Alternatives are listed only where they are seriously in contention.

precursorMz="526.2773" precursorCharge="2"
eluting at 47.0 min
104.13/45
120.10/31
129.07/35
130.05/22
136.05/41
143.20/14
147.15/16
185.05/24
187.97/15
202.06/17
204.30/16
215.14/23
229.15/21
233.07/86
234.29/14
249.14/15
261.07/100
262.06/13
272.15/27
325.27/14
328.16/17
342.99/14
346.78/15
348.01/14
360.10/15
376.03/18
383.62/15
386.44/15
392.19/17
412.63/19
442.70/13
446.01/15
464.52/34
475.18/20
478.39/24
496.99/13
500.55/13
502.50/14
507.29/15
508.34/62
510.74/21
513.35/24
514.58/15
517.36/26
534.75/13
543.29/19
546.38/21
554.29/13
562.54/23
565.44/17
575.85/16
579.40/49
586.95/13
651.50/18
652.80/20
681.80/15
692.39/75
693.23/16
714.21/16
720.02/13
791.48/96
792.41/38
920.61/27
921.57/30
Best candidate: MEVIDFLGK
Confidence in the match: secure, 99%
Theoretical neutral mass: 1050.5420 Da
Precursor error: -1.8 ppm
Intensity explained: 42%
Cleavages seen: 7 of 8
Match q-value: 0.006
Taxon: Ruminiclostridium cellulolyticum
Precursor neutral mass: 1050.540 Da
Residues whose order the peaks leave open: F6-L7
Explained peaks:
104.13/45 = ?
120.10/31 = immonium F
129.07/35 = y1-H2O
130.05/22 = ?
136.05/41 = ?
143.20/14 = ?
147.15/16 = y1
185.05/24 = ?
187.97/15 = ?
202.06/17 = ?
204.30/16 = y2
215.14/23 = ?
229.15/21 = ?
233.07/86 = a2
234.29/14 = ?
249.14/15 = ?
261.07/100 = b2
262.06/13 = ?
272.15/27 = ?
325.27/14 = ?
328.16/17 = ?
342.99/14 = ?
346.78/15 = y6++
348.01/14 = ?
360.10/15 = b3
376.03/18 = ?
383.62/15 = ?
386.44/15 = ?
392.19/17 = ?
412.63/19 = ?
442.70/13 = ?
446.01/15 = ?
464.52/34 = y4
475.18/20 = ?
478.39/24 = ?
496.99/13 = ?
500.55/13 = ?
502.50/14 = ?
507.29/15 = ?
508.34/62 = ?
510.74/21 = ?
513.35/24 = ?
514.58/15 = ?
517.36/26 = p-H2O++
534.75/13 = ?
543.29/19 = ?
546.38/21 = ?
554.29/13 = ?
562.54/23 = ?
565.44/17 = ?
575.85/16 = ?
579.40/49 = y5
586.95/13 = ?
651.50/18 = ?
652.80/20 = ?
681.80/15 = ?
692.39/75 = y6
693.23/16 = y6 isotope
714.21/16 = ?
720.02/13 = ?
791.48/96 = y7
792.41/38 = y7 isotope
920.61/27 = y8
921.57/30 = ?

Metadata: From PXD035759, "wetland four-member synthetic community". Proteins were cut into peptides with trypsin. These are HCD spectra acquired on LTQ Orbitrap Elite. Low-resolution MS/MS; allow 0.5 m/z on fragment masses.